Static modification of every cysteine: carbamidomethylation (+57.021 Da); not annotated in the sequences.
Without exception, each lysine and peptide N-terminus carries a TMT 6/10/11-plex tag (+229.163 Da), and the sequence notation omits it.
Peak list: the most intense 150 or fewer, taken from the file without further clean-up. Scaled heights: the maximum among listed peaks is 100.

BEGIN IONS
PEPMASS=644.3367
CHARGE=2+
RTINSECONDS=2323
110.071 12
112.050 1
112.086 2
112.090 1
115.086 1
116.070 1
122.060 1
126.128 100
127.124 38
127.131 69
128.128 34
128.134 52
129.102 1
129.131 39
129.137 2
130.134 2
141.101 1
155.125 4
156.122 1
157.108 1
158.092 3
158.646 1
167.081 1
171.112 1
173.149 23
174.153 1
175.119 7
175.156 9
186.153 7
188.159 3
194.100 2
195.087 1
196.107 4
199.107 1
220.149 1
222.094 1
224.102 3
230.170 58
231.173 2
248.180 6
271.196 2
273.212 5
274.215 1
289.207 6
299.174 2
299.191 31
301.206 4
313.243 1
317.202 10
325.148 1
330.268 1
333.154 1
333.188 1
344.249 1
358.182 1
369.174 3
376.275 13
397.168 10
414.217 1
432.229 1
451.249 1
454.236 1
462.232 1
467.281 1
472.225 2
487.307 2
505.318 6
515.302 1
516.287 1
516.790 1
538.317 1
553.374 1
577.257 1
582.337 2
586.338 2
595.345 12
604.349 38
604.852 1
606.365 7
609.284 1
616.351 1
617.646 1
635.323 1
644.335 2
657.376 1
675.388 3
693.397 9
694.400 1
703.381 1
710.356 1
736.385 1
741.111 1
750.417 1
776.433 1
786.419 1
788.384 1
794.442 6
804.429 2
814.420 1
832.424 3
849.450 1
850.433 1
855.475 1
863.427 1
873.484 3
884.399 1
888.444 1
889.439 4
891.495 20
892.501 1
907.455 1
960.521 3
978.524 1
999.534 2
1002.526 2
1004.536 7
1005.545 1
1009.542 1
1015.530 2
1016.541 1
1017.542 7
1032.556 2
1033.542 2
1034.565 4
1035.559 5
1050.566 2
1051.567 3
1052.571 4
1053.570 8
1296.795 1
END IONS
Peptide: S[Phospho]PTSTEK (0.99)
Chemical formula: C46[13C]8H93N10[15N]2O21P
Monoisotopic mass: 1286.6525 Da
Intensity explained: 61%
Backbone bonds with an ion: 6 of 6
Order not shown by the fragments: none
Peak identities: 376.275 (y1), 505.318 (y2), 606.365 (y3), 693.397 (y4), 794.442 (y5), 891.495 (y6), 397.168 (b1), 487.307 (y2-H2O), 675.388 (y4-H2O), 776.433 (y5-H2O), 873.484 (y6-H2O), 577.257 (b3-H2O), 814.420 (b6-H3PO4), 369.174 (a1), 595.345 (parent-H3PO4++), 635.323 (parent-H2O++), 644.335 (parent++), 230.170 (intact tag), 126.128 (reporter ion), 127.124 (reporter ion), 127.131 (reporter ion), 128.128 (reporter ion), 128.134 (reporter ion), 129.131 (reporter ion), 129.137 (reporter ion), 130.134 (reporter ion), 231.173 (intact tag iso1), 694.400 (y4 iso1), 892.501 (y6 iso1)

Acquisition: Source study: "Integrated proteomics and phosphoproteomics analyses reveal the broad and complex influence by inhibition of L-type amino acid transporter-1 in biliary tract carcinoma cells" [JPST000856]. Sample origin: Homo sapiens. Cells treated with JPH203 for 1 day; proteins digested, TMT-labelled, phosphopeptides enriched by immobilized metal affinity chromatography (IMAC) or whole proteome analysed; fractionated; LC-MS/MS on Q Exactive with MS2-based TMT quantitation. Conditions of this sample: strain: HuCCT1; material: biliary tract cancer cells; extract: IMAC phosphopeptide enrichment. Digestion was done with trypsin. Data were collected on Q Exactive.